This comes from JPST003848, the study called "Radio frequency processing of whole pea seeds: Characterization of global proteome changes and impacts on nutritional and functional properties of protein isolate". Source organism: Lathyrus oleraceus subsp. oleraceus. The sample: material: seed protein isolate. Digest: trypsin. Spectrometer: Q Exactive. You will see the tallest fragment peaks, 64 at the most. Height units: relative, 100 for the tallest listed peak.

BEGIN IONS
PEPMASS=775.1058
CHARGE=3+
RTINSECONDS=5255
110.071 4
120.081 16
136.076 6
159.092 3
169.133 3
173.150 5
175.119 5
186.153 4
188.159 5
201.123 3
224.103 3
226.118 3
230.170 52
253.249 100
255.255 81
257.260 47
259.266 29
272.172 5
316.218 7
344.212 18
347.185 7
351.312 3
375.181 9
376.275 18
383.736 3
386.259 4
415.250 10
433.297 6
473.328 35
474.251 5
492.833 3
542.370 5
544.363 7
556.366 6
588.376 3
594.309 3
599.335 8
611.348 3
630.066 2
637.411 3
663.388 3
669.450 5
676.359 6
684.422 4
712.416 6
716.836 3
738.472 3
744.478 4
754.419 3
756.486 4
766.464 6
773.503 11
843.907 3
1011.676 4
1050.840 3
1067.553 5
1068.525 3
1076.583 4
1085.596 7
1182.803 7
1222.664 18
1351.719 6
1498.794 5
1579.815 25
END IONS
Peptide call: [TMT6plex]-NAPSIIFIDEIDSIAPK[TMT6plex], carrying a sodium ion in place of a proton (+21.982 Da) at an undetermined site
Posterior probability: 0.90
Neutral mass: 2322.296 Da
Interpreted peaks:
120.08 → immonium F
230.17 → cleaved tag
316.22 → a1
344.21 → b1
376.28 → y1
415.25 → b2
473.33 → y2
544.36 → y3
599.34 → b4
676.36 → y10^2
684.42 → a5
712.42 → b5
744.48 → y5
1222.66 → b9
1498.79 → y11
1579.82 → b12